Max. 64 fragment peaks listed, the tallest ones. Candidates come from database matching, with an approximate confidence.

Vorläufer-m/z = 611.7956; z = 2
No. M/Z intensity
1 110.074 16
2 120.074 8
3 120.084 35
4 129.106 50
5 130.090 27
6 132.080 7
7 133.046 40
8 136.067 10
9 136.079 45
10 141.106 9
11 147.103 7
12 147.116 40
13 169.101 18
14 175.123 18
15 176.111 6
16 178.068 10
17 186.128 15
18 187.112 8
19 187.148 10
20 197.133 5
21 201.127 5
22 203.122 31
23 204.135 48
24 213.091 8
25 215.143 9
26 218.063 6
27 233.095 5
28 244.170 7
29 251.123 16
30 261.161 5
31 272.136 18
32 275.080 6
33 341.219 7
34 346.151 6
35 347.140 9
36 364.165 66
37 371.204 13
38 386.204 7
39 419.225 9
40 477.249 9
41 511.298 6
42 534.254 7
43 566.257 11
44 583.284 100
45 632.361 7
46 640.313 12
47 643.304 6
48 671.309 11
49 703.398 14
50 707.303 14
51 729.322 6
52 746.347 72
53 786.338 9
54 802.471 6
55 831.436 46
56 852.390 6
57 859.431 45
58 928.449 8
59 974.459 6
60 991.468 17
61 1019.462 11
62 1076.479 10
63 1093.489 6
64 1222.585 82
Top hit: RDVPDYLC(cam)GK
How sure: confident
Not ruled out: none found
Formula: C52H83N15O17S | Monoisotopic mass: 1221.5812 Da | Mass error: -3.7 ppm | Intensity explained: 49% | Cleavages seen: 7 of 9 | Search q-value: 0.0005 | Measured neutral mass: 1221.577 Da | Stretches of unproven order: R1-D2, P4-D5
Peak identities: {"y2": 204.135, "b2": 272.136, "y3-NH3": 347.140, "y3": 364.165, "b3": 371.204, "y4": 477.249, "b5-NH3": 566.257, "b5": 583.284, "y5": 640.313, "b6-NH3": 729.322, "b6": 746.347, "a7": 831.436, "y7": 852.390, "b7": 859.431, "a8": 991.468, "b8": 1019.462, "b9": 1076.479, "precursor": 1222.585}

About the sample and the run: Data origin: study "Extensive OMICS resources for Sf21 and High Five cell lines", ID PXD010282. The study's record names Spodoptera frugiperda and Trichoplusia ni. Sample details: strain: Sf21; material: cells; extract: tryptic peptides, high pH reversed-phase prefractionated; method: MaxQuant Andromeda peak list, HCD FTMS. The peptides result from digestion with trypsin. Note that fragments of known charge are reported as if singly charged.